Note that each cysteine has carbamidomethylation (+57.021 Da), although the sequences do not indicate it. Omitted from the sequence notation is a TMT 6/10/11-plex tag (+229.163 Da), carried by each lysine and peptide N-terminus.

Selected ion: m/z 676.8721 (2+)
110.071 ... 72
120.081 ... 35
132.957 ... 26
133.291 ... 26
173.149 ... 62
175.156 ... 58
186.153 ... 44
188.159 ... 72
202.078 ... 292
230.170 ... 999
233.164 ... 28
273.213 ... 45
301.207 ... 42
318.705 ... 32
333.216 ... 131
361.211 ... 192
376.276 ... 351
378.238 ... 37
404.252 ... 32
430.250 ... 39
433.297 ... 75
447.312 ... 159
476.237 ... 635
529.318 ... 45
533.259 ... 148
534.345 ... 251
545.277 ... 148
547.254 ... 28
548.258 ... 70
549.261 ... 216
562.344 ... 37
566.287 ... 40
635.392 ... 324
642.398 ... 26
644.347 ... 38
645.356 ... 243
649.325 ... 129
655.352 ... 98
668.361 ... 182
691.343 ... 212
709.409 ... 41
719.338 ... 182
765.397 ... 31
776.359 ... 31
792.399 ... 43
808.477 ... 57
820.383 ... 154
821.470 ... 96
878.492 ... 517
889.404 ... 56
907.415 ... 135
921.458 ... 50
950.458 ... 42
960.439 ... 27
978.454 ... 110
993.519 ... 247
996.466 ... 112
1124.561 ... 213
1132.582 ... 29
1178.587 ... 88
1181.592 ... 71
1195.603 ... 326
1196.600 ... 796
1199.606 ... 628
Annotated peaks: 376.276 y1; 447.312 y2; 534.345 y3; 635.392 y4; 821.470 y5; 878.492 y6; 361.211 b1; 889.404 b6-NH3; 960.439 b7-NH3; 333.216 a1; 668.361 precursor-NH3 2+; 230.170 tag ion
Candidate peptides:
* MNGWTSAK	90%
Calculated mass: 1351.7324 Da
Precursor mass error: -2.0 ppm
Matched intensity: 34%
Observed mass: 1351.730 Da
Order not shown by the fragments: none

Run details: Sample from Chryseobacterium sp. P567. Sample details: strain: WX1; material: cells; time: 24 h; medium: doxycycline degradation medium. The proteins were cleaved with trypsin. The instrument was Orbitrap Exploris 480, and the fragmentation method was HCD.